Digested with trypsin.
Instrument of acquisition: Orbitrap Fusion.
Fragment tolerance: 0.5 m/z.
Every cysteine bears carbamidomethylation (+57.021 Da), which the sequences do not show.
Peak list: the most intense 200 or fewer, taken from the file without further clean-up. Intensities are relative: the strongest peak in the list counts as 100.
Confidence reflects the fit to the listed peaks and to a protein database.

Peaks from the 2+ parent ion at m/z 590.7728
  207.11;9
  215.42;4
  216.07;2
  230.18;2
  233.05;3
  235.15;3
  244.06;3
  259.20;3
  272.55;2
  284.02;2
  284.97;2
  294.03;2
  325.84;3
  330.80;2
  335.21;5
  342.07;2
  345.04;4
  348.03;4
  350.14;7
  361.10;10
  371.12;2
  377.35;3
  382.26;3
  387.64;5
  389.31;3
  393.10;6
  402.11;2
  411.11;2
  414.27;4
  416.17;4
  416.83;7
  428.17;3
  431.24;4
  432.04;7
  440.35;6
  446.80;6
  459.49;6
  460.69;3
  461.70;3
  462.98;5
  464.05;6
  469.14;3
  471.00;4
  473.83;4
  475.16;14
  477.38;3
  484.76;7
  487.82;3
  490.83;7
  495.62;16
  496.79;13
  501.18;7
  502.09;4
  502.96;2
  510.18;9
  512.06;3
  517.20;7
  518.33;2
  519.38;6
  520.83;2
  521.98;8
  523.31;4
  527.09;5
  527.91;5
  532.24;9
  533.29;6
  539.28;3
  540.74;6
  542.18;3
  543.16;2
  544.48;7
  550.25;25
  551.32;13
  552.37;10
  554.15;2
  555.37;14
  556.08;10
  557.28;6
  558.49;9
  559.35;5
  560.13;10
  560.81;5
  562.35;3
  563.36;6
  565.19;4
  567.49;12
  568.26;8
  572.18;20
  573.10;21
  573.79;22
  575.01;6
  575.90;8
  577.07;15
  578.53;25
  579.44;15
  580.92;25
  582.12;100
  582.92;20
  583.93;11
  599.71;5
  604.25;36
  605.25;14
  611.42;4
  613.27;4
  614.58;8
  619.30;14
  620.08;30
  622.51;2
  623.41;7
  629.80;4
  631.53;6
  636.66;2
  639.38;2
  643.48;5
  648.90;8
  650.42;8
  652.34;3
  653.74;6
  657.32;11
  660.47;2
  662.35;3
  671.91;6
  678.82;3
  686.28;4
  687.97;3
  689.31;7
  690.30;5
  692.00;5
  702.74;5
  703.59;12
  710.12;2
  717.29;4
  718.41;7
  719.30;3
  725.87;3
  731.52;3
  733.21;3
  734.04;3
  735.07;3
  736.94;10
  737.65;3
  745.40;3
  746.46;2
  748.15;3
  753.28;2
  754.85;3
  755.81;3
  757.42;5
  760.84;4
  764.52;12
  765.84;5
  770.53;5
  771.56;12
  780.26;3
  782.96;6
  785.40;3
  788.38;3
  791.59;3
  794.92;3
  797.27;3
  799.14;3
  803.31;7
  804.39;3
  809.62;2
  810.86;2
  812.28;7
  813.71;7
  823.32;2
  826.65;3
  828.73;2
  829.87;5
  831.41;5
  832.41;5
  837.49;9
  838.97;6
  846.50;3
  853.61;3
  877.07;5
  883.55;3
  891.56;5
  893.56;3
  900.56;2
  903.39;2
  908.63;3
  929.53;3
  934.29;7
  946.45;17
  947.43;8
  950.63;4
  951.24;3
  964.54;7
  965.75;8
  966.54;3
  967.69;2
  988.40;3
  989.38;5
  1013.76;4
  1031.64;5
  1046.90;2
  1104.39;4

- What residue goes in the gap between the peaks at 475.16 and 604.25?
  The spacing of 129.09 matches glutamate (E), whose residue mass is 129.04.

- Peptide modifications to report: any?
  None.

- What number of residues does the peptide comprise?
  Residue count: 9.

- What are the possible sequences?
  SFDNLENWR
Estimated confidence: near certain

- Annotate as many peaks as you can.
  582.12 -> precursor-H2O(2+), 604.25 -> y4, 946.45 -> y7, 577.07 -> b5, 475.16 -> y3, 605.25 -> y4 13C, 361.10 -> y2, 560.13 -> b5-NH3, 207.11 -> a2, 947.43 -> y7 13C, 831.41 -> y6, 235.15 -> b2

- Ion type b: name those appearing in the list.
  b2 and b5.